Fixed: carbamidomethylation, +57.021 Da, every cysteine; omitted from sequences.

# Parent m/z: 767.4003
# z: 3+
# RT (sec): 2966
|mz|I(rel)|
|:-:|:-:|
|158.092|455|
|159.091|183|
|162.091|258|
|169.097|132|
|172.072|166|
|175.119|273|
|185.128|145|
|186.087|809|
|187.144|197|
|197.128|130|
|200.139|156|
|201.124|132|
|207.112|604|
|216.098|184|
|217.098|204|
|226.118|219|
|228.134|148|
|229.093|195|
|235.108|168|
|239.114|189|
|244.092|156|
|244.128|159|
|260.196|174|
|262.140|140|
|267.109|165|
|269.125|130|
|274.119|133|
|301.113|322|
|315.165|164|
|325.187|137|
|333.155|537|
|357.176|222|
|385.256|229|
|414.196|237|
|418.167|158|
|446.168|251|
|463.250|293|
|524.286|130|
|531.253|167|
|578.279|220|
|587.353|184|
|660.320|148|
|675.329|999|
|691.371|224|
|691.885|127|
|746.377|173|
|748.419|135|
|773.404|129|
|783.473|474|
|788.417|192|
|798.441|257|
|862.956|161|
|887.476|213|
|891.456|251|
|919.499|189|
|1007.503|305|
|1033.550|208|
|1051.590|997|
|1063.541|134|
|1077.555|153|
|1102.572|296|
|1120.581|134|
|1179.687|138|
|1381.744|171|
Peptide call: FSGGNLETLSDKPGNPVQQALK (confident, 99%)
PTMs: none
Formula: C100H162N28O34
Calculated monoisotopic mass: 2299.1808 Da
Precursor error: -0.8 ppm
Explained intensity: 37%
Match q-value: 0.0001
Protein match: Protease 3 (ptrA, Q8X6M8)
Protein positions: 198-219
Species: Escherichia coli
Neutral mass: 2299.179 Da
Order taken from the database: F1-S2, G3-N5, T8-L9, S10-D11, P13-N15, P16-V17, Q18-A20
Assigned peaks:
- 260.196: y2 +LK
- 587.353: y5 +QQA
- 783.473: y7 +PV
- 1051.590: y10 +PGN
- 1179.687: y11 +K
- 1381.744: y13 +SD
- 691.371: y13^2+
- 798.441: y15^2+ +TL
- 862.956: y16^2+ +E
- 919.499: y17^2+ +L
- 1033.550: y20^2+ +GGN
- 235.108: b2 +FS
- 1077.555: b21^2+
- 217.098: b2-H2O
- 274.119: b3-H2O
- 446.168: b5-NH3
- 207.112: a2
- 229.093: int. GGN
- 269.125: int. PGN
- 325.187: int. PVQ
- 357.176: int. NLE
- 414.196: int. GNLE
- 524.286: int. PVQQA

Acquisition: Sample organism: Escherichia coli. Cleavage enzyme: trypsin. The instrument in this experiment was Q Exactive; ions were fragmented by HCD.